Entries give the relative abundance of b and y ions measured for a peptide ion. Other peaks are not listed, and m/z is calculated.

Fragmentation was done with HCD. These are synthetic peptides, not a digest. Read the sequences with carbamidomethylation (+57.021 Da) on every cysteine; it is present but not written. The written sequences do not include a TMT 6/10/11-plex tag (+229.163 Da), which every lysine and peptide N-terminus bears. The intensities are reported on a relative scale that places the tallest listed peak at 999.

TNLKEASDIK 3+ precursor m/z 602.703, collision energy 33
```
376.276 / 333 <y1>
489.360 / 999 <y2>
522.826 / 666 <b5++>
558.345 / 333 <b3>
659.374 / 999 <b8++>
```

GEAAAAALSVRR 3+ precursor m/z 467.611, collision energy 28
```
166.114 / 10 <y2++>
175.119 / 679 <y1>
215.648 / 30 <y3++>
259.164 / 70 <y4++>
287.192 / 30 <b1>
315.706 / 150 <y5++>
331.220 / 40 <y2>
351.224 / 130 <y6++>
386.743 / 140 <y7++>
416.234 / 160 <b2>
422.262 / 90 <y8++>
430.288 / 60 <y3>
457.780 / 50 <y9++>
487.271 / 390 <b3>
493.299 / 170 <y10++>
517.320 / 340 <y4>
557.820 / 50 <y11++>
558.308 / 859 <b4>
613.856 / 480 <b11++>
629.346 / 999 <b5>
630.405 / 120 <y5>
700.383 / 639 <b6>
771.420 / 509 <b7>
843.516 / 50 <y8>
884.504 / 40 <b8>
914.553 / 30 <y9>
971.536 / 30 <b9>
985.590 / 10 <y10>
1070.604 / 20 <b10>
```

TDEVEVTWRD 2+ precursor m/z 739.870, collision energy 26
```
290.146 / 40 <y2>
331.218 / 40 <b1>
446.245 / 420 <b2>
575.287 / 140 <b3>
577.273 / 50 <y4>
673.351 / 999 <b9++>
674.356 / 60 <b4>
676.341 / 300 <y5>
803.398 / 280 <b5>
805.384 / 60 <y6>
902.467 / 210 <b6>
904.452 / 160 <y7>
1003.515 / 140 <b7>
1033.495 / 420 <y8>
1148.522 / 60 <y9>
1189.594 / 50 <b8>
```

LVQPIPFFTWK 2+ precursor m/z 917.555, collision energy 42
```
343.254 / 999 <b1>
376.276 / 340 <y1>
442.323 / 569 <b2>
562.355 / 220 <y2>
570.381 / 559 <b3>
663.403 / 130 <y3>
667.434 / 60 <b4>
780.518 / 70 <b5>
810.471 / 70 <y4>
957.540 / 20 <y5>
1054.592 / 170 <y6>
1264.729 / 20 <y8>
```

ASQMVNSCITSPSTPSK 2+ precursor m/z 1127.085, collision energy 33
```
301.207 / 180 <b1>
376.276 / 320 <y1>
388.239 / 130 <b2>
463.308 / 60 <y2>
516.298 / 430 <b3>
560.361 / 999 <y3>
647.338 / 589 <b4>
661.408 / 180 <y4>
746.407 / 410 <b5>
748.440 / 60 <y5>
845.493 / 749 <y6>
860.450 / 290 <b6>
932.525 / 270 <y7>
947.482 / 170 <b7>
1033.573 / 260 <y8>
1107.512 / 230 <b8>
1146.657 / 70 <y9>
1220.596 / 180 <b9>
1306.687 / 70 <y10>
1321.644 / 190 <b10>
1393.719 / 90 <y11>
1408.676 / 160 <b11>
1507.762 / 80 <y12>
1592.761 / 40 <b13>
1606.831 / 40 <y13>
1693.809 / 60 <b14>
```